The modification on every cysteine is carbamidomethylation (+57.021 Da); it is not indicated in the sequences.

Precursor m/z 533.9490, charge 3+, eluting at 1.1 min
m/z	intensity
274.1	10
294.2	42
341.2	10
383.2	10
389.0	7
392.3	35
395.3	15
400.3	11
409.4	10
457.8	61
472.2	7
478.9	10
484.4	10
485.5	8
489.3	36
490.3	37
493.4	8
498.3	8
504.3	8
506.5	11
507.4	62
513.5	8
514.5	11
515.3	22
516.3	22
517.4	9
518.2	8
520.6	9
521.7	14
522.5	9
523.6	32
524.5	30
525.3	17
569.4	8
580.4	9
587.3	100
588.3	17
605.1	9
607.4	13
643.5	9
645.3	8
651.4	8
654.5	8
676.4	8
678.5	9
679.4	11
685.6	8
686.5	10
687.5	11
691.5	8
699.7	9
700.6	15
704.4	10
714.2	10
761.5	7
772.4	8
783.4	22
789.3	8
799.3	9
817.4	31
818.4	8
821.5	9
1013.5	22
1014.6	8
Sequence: LLTTCDIPVPTDVR
Assignment confidence: 99%
Modifications: only the fixed ones
Elemental formula: C69H118N18O23S
Theoretical neutral mass: 1598.8338 Da
Error: -5.4 ppm
Bonds covered: 7 of 13
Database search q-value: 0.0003
Observed mass: 1598.825 Da
Residues whose order the peaks leave open: T3-C5, D6-I7, T11-D12, V13-R14
Assignments:
274.1  y2
294.2  y5++
392.3  y7++
400.3  b7-H2O++
409.4  b7++
457.8  b8++
472.2  y4-H2O
490.3  y4
506.5  y9++
507.4  b9++
587.3  y5
588.3  y5 M+1
686.5  y6
687.5  y12++
704.4  b6 or b13-H2O++
783.4  y7
799.3  b7-H2O
817.4  b7
818.4  b7 M+1
1013.5  b9
1014.6  b9 M+1

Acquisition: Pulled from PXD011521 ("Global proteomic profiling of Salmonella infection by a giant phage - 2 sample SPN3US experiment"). The protease used was trypsin. The instrument in this experiment was LTQ Orbitrap Velos. Fragment m/z values are accurate only to about 0.5.